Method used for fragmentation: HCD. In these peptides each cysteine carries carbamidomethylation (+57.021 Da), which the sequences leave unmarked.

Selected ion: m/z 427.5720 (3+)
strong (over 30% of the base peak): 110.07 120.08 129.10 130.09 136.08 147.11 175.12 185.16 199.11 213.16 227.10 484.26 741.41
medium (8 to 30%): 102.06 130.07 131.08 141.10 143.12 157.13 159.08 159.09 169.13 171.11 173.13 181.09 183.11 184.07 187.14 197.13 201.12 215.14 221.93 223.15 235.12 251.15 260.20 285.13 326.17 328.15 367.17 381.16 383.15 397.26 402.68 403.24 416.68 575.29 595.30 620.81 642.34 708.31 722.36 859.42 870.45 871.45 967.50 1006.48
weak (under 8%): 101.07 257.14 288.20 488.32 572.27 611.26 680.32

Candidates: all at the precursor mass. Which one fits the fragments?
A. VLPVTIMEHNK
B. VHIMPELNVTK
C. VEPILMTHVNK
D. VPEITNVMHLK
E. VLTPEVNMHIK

E; VLTPEVNMHIK. The counts of b and y ions that match are 3 for A, 1 for B, 3 for C, 6 for D and 9 for E.

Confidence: 0.99
Annotation:
102.06,immonium E
110.07,immonium H
129.10,y1-H2O
130.09,y1-NH3
147.11,y1
185.16,a2
213.16,b2
260.20,y2
326.17,PEV internal
328.15,TPE internal
383.15,NMH internal
397.26,y3
484.26,y8++
642.34,y5
708.31,PEVNMH internal
741.41,y6
870.45,y7
967.50,y8